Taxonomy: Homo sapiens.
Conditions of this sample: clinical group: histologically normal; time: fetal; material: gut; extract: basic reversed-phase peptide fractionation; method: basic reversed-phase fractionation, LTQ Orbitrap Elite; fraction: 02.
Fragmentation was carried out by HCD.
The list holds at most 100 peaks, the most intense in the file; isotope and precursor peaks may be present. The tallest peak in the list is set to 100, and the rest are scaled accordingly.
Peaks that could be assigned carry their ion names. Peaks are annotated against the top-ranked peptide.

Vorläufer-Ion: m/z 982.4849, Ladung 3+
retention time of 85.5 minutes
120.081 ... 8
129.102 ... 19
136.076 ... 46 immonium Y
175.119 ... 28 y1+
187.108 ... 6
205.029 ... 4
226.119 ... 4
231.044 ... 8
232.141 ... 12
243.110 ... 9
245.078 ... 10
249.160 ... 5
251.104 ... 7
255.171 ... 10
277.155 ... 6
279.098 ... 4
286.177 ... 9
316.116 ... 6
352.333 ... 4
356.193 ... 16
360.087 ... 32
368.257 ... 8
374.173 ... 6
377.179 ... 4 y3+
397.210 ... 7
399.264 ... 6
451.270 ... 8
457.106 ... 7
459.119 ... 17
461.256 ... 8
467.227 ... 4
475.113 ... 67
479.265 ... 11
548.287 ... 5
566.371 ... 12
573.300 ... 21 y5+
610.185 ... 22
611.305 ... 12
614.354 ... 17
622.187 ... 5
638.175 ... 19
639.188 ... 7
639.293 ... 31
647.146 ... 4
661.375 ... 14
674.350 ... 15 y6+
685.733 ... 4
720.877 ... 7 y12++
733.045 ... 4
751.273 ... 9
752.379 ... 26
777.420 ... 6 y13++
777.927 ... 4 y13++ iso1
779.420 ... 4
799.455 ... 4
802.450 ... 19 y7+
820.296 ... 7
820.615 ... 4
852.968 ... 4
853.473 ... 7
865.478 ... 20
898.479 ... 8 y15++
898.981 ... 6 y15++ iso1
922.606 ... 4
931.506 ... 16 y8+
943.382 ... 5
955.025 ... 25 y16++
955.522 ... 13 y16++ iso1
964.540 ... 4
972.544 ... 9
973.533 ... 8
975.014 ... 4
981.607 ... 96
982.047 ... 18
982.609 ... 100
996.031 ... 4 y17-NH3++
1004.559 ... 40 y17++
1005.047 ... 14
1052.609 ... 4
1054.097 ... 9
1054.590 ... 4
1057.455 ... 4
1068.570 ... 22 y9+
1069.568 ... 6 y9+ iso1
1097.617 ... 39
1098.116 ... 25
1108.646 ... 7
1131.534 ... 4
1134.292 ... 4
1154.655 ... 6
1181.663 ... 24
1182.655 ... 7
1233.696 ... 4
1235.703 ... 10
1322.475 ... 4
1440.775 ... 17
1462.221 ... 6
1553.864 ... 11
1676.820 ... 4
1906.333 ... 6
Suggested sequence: C(cam)AEDYLSVVLNQLC(cam)VLHEKTPVSDR (0.90)
Intensity explained: 22%
Neutral mass: 2944.433 Da
Order not shown by the fragments: C1-V8, N11-Q12, C14-L16, P21-V22, S23-D24